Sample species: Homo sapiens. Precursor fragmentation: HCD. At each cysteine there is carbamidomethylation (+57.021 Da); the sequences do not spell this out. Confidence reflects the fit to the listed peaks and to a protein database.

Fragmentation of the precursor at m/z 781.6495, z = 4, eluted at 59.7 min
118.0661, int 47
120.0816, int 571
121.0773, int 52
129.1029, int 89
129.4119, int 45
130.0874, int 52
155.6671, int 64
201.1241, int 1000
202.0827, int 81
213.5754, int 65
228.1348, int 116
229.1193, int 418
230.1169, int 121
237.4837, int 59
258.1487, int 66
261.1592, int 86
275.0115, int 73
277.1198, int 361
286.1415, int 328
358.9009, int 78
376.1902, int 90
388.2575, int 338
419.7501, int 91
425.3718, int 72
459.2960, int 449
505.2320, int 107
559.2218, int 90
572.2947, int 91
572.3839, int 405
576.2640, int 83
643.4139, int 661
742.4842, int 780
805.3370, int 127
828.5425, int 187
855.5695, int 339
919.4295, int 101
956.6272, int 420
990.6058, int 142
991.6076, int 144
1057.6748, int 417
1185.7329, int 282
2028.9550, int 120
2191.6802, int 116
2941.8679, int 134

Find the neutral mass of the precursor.
It comes to 3122.569 Da, via (m/z − 1.00728) × 4.

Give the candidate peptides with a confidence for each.
- DIFEANDLFENGNMTQVQTTLVALAGLAK, 0.99

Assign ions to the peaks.
F immonium at 120.0816; y1-H2O at 129.1029; y1-NH3 at 130.0874; a2 at 201.1241; int. QV at 228.1348; b2 at 229.1193; int. TQ at 230.1169; int. IF at 261.1592; int. FE at 277.1198; b3 at 376.1902; y4 at 388.2575; y5 at 459.2960; b4 at 505.2320; y6 at 572.3839; b5 at 576.2640; y7 at 643.4139; y8 at 742.4842; b7 at 805.3370; y9 at 855.5695; y10 at 956.6272; y11 at 1057.6748; y12 at 1185.7329